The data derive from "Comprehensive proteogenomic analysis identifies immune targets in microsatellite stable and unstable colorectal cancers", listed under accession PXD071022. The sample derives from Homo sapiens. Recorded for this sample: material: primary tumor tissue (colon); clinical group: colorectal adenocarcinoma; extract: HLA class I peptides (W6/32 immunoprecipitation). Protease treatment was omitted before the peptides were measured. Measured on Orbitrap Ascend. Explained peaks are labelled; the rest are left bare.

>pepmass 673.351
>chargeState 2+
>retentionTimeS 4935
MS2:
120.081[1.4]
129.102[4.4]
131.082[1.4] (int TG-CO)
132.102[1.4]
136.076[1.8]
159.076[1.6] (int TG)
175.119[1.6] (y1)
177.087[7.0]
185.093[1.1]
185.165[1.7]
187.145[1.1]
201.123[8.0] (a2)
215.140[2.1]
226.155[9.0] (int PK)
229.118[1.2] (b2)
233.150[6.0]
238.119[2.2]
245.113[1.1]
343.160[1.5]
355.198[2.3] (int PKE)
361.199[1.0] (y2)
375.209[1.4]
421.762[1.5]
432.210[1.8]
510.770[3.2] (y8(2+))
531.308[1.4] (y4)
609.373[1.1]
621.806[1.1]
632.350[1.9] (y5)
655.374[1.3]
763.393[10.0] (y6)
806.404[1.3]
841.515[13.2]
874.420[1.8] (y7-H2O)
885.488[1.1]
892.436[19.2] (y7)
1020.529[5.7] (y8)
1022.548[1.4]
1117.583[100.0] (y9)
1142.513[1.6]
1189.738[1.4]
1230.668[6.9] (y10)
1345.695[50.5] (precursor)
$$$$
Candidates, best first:
#1 DIPKEMTGIWR [confident, 99%]
Intensity explained: 79%
Backbone bonds with an ion: 9 of 10
Protein match: Chloride intracellular channel protein 4 (CLIC4, Q9Y696)
Order not fixed by the main ion series: G8-I9